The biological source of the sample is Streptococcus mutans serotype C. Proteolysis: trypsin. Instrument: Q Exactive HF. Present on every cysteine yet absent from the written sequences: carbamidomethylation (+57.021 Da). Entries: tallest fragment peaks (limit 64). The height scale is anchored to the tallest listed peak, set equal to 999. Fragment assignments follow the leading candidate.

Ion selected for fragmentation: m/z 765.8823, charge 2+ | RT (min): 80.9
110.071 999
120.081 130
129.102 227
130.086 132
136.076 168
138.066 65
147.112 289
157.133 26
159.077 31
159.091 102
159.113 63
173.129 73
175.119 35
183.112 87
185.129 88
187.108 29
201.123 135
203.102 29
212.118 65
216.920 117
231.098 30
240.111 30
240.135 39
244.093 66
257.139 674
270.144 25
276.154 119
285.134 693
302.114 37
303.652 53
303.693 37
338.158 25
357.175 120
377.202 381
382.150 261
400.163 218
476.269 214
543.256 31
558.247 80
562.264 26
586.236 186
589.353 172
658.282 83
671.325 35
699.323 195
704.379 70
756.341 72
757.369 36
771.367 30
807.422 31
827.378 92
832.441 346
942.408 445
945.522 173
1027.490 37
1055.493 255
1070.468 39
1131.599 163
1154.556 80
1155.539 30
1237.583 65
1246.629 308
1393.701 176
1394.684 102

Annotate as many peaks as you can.
147.112,y1 +K
276.154,y2 +E
377.202,y3 +T
476.269,y4 +V
589.353,y5 +I
704.379,y6 +D
832.441,y8 +GA
945.522,y9 +L
1131.599,y10 +W
1246.629,y11 +D
1393.701,y12 +F
285.134,b2 +HF
400.163,b3 +D
586.236,b4 +W
699.323,b5 +L
756.341,b6 +G
827.378,b7 +A
942.408,b8 +D
1055.493,b9 +I
1154.556,b10 +V
129.102,y1-H2O
130.086,y1-NH3
382.150,b3-H2O
257.139,a2
558.247,a4
671.325,a5
1027.490,a9
757.369,precursor-NH3^2
173.129,int VT-CO
183.112,int VT-H2O
201.123,int VT
203.102,int TE-CO
231.098,int TE
244.093,int GAD
302.114,int DW
357.175,int LGAD
562.264,int FDWL
110.071,imm(H)
120.081,imm(F)
159.091,imm(W)

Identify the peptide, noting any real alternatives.
HFDWLGADIVTEK (0.99)

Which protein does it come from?
Acetate kinase (ackA, Q8DS57), residues 347 to 359.

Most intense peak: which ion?
The m/z 110.071 peak is imm(H), meaning the immonium ion of histidine.

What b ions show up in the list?
b2, b3, b4, b5, b6, b7, b8, b9 and b10.